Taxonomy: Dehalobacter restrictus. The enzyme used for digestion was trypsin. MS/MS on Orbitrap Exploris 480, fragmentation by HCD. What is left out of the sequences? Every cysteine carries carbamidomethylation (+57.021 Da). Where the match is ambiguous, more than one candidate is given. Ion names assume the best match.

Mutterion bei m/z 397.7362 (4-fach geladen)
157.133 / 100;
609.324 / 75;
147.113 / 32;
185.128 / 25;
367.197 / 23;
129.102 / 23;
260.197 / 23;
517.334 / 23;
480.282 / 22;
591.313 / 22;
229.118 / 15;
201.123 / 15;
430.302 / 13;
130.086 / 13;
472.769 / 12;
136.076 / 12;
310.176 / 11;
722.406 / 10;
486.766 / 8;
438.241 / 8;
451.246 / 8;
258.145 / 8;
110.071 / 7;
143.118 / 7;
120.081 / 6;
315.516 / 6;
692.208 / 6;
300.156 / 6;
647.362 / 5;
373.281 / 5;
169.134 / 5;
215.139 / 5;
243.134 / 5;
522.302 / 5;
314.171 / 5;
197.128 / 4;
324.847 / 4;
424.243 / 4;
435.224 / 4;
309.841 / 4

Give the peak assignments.
110.071 immonium H
129.102 y1-H2O
130.086 y1-NH3
147.113 y1
201.123 a2
229.118 b2
258.145 SGI internal
260.197 y2
310.176 b3-H2O
324.847 b9(3+)
373.281 y3
430.302 y4
438.241 b8(2+)
486.766 b9(2+)
517.334 y5

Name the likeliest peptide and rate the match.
{"VEVHKPNAPVSGILK": "firm, 99%"}

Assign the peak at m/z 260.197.
m/z 260.197 = y2; the last 2 residues (LK), charge 1+.

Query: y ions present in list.
y1, y2, y3, y4 and y5.